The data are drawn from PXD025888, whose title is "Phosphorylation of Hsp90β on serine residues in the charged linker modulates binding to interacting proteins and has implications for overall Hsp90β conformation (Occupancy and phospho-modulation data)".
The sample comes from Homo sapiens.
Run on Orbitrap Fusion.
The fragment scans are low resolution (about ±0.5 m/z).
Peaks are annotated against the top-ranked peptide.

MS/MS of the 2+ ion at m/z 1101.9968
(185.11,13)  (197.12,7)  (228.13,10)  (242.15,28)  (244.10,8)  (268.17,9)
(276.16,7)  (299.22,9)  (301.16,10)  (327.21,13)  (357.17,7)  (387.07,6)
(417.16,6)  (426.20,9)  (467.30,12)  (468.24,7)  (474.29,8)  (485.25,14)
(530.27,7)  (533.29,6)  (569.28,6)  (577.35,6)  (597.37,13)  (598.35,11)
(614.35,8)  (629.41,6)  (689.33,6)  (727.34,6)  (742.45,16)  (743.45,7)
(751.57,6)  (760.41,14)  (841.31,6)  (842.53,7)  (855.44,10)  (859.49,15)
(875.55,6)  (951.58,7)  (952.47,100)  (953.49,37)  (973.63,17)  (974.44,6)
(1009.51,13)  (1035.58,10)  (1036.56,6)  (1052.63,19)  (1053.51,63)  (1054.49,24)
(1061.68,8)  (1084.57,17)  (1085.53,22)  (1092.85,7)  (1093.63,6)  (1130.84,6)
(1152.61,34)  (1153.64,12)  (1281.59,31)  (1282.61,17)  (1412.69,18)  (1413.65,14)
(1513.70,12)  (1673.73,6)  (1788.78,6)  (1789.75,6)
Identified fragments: 185.11 [y1]; 197.12 [b2-H2O]; 242.15 [y2]; 268.17 [b3-H2O]; 357.17 [y3]; 467.30 [y4-H2O]; 485.25 [y4]; 530.27 [b5]; 598.35 [y5]; 727.34 [y6]; 855.44 [y8]; 952.47 [y9]; 953.49 [y9 isotope]; 1035.58 [y10-H2O]; 1053.51 [y10]; 1054.49 [y10 isotope]; 1092.85 [precursor-H2O 2+]; 1152.61 [y11]; 1153.64 [y11 isotope]; 1281.59 [y12]; 1282.61 [y12 isotope]; 1412.69 [y13]; 1413.65 [y13 isotope]; 1513.70 [y14]; 1673.73 [y15]; 1788.78 [y16]; 1789.75 [y16 isotope]
Candidate peptides:
- ITAEDC[Carbamidomethyl]TMEVTPGAEIQDGR[Label:13C(6)15N(4)] (0.99)
Modifications: carbamidomethylation on C6 and a heavy SILAC label on R20; Theoretical neutral mass: 2201.9808 Da; Precursor mass error: -0.8 ppm; Intensity explained: 60%; From protein: Pre-mRNA 3'-end-processing factor FIP1 (FIP1L1, Q6UN15); Location: 211-230; Taxon: Homo sapiens